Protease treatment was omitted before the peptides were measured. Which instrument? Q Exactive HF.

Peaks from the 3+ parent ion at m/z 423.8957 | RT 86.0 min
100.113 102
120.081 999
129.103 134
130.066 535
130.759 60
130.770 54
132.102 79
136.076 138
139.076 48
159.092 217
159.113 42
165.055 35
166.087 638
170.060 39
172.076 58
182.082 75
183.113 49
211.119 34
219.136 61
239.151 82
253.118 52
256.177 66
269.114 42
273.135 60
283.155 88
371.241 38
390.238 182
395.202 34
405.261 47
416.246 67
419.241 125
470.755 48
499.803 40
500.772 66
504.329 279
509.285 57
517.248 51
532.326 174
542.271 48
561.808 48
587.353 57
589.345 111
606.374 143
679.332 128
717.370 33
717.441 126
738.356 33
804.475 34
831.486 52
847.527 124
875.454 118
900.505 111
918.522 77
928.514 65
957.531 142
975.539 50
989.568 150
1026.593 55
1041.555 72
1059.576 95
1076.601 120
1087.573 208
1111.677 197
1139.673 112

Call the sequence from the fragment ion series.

At charge 3+, a precursor m/z of 423.8957 gives a neutral mass of 1268.665 Da.

y series, C-terminal residue first, counted from water plus a proton (19.018):
y1 166.087: +147.069 = F
y2 253.118: +87.031 = S
y ion 738.356: +485.238 = an open gap
Step from the last y ion to MH+: 531.32 = an open gap

Series: b; read from: N-terminus; start: a proton (1.007):
b2 256.177: +255.170 = perhaps R + V (order unknown)
b3 419.241: +163.064 = Y
b4 532.326: +113.085 = L/I
b5 589.345: +57.019 = G
b6 717.441: +128.096 = K
b7 831.486: +114.045 = N
Step from the last b ion to MH+ less water: 420.18 = an open gap

Between the cleavages of b 831.486 and y 253.118, by the precursor mass: 186.08 = W

The steps fix <gap 255.170>YLGKNWSF, where a mass stands for residues that they leave open. Each L may be isoleucine.

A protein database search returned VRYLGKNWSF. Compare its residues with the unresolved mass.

VR accounts for the 255.170 gap (calc. 255.170).
The peptide's calculated mass is 1268.667 Da.

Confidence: secure
Identified fragments: 120.081 -> immonium F | 136.076 -> immonium Y | 159.092 -> immonium W | 166.087 -> y1+ | 239.151 -> b2-NH3+ | 253.118 -> y2+ | 256.177 -> b2+ | 416.246 -> b7++ | 419.241 -> b3+ | 500.772 -> b8-NH3++ | 504.329 -> a4+ | 509.285 -> b8++ | 532.326 -> b4+ | 589.345 -> b5+ | 717.441 -> b6+ | 738.356 -> y6+ | 831.486 -> b7+ | 1087.573 -> b9-NH3+